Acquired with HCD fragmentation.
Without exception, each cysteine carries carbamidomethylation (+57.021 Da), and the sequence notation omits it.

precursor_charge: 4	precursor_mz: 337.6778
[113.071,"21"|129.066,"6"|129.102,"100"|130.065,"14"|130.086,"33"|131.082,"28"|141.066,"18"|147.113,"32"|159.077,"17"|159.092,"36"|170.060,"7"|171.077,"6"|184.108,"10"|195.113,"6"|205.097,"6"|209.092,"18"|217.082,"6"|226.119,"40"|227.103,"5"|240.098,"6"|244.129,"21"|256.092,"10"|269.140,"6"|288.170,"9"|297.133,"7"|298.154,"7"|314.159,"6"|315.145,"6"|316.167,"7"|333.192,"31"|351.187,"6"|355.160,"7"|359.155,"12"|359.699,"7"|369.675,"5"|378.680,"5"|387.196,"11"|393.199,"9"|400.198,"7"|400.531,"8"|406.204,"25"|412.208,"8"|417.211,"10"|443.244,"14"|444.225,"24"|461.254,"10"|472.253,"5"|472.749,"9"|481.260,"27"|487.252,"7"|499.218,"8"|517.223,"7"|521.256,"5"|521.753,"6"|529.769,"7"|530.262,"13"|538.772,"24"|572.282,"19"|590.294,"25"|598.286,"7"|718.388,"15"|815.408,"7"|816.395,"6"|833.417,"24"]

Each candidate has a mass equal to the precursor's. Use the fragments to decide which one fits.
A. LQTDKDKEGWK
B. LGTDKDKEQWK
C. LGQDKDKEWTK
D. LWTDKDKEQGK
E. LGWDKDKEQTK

The answer is B.

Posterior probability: 0.99
Peaks accounted for:
147.113	y1
333.192	y2
461.254	y3
590.294	y4
718.388	y5
359.699	y5^2
833.417	y6
417.211	y6^2
481.260	y7^2
538.772	y8^2
393.199	y9^3
412.208	y10^3
444.225	b8^2
129.102	y1-18
130.086	y1-17
316.167	y2-17
572.282	y4-18
351.187	y5-17^2
815.408	y6-18
816.395	y6-17
472.253	y7-18^2
472.749	y7-17^2
529.769	y8-18^2
530.262	y8-17^2
131.082	int GT-28
141.066	int GT-18
159.077	int GT
217.082	int TD
244.129	int DK
315.145	int QW
359.155	int DKD
487.252	int DKDK
159.092	immonium W